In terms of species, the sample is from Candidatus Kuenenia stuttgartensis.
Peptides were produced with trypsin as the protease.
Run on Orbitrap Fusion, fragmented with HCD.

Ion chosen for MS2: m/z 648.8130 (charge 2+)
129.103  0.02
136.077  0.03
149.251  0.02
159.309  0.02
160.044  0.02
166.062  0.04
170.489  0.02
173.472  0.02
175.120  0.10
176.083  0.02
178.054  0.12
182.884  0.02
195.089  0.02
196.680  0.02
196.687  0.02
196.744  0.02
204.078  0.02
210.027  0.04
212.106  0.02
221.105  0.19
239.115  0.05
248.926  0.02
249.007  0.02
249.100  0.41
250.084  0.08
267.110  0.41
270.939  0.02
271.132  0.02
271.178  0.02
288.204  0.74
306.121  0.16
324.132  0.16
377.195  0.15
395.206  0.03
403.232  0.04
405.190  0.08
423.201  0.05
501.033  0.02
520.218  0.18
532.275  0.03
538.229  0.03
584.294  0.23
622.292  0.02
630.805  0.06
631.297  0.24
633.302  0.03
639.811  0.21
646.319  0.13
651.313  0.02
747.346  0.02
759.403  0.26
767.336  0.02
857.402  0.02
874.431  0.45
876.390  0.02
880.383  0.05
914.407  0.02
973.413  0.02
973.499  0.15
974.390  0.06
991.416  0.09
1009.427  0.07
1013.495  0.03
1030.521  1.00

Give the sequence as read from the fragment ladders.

The neutral mass is 1295.611 Da for the 2+ precursor at m/z 648.8130.

Start at 19.018 (water plus a proton) and follow the y series from the C-terminus:
y1 175.120: +156.102 = R
y2 288.204: +113.084 = L/I
y3 403.232: +115.028 = D
y4 532.275: +129.043 = E
y5 646.319: +114.044 = N
y6 759.403: +113.084 = L/I
y7 874.431: +115.028 = D
y8 973.499: +99.068 = V
y9 1030.521: +57.022 = G
Spacing between the final y ion and MH+: 266.10 = maybe E + H; order not shown

b ladder from the N-terminus, baseline proton = 1.007:
b2 267.110: +266.103 = maybe E + H; order not shown
b3 324.132: +57.022 = G
b4 423.201: +99.069 = V
b5 538.229: +115.028 = D
b6 651.313: +113.084 = L/I
b? 1009.427: +358.114 = a gap of unknown composition
Taking water and the last b ion from MH+ leaves 269.18 = maybe L/I + R; order not shown

These steps get as far as <gap 266.103>GVDLNEDLR, leaving the gaps open. Each L may be isoleucine.

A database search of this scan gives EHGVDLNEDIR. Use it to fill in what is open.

266.103 Da is EH, whose residues add up to 266.102.
Total: 1295.611 Da calculated, 1295.611 Da from the precursor.

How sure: secure, 99%
Fragment annotation:
175.12: y1
288.20: y2
403.23: y3
532.28: y4
646.32: y5
759.40: y6
874.43: y7
973.50: y8
1030.52: y9
584.29: y10++
267.11: b2
324.13: b3
423.20: b4
538.23: b5
651.31: b6
1009.43: b9
271.18: y2-NH3
857.40: y7-NH3
1013.50: y9-NH3
249.10: b2-H2O
306.12: b3-H2O
405.19: b4-H2O
520.22: b5-H2O
633.30: b6-H2O
747.35: b7-H2O
876.39: b8-H2O
991.42: b9-H2O
239.12: a2
395.21: a4
639.81: precursor-H2O++
195.09: HG internal